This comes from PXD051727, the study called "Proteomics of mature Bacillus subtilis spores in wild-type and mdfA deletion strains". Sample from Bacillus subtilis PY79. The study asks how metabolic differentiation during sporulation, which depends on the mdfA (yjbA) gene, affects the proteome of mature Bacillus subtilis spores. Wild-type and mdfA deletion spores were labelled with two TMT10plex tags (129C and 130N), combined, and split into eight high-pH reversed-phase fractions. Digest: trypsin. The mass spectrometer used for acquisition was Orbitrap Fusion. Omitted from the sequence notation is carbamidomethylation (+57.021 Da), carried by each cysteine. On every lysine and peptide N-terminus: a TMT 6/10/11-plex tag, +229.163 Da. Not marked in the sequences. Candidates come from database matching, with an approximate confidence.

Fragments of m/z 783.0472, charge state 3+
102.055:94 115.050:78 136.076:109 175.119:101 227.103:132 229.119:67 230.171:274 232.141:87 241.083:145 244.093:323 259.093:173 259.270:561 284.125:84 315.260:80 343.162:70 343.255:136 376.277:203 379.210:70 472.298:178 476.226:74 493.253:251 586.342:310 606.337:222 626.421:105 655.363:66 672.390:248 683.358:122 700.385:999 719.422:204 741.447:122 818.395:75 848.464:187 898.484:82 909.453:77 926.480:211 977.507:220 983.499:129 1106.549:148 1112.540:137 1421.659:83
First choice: IENNPEGEEEEELINFGR
Match confidence: almost certain, 99%
Mods: only the fixed ones
Monoisotopic mass: 2346.1178 Da
Intensity explained: 79%
Bonds covered: 16 of 17
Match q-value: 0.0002
Protein's organism: Bacillus subtilis
Residues whose order the peaks leave open: P5-E6
Peak annotations:
Imm-E: 102.055
y1: 175.119
internal PE: 227.103
tag ion: 230.171
y2: 232.141
internal EE-H2O: 241.083
internal EN: 244.093
internal EE: 259.093
internal PEG: 284.125
a1: 315.260
b1: 343.255
y3: 379.210
b2: 472.298
y4-NH3: 476.226
y4: 493.253
b3: 586.342
y5: 606.337
a4: 672.390
b4-NH3: 683.358
b4: 700.385
y6: 719.422
y7: 848.464
a6: 898.484
b6-NH3: 909.453
b6: 926.480
y8: 977.507
b7: 983.499
y9: 1106.549
b8: 1112.540
y12: 1421.659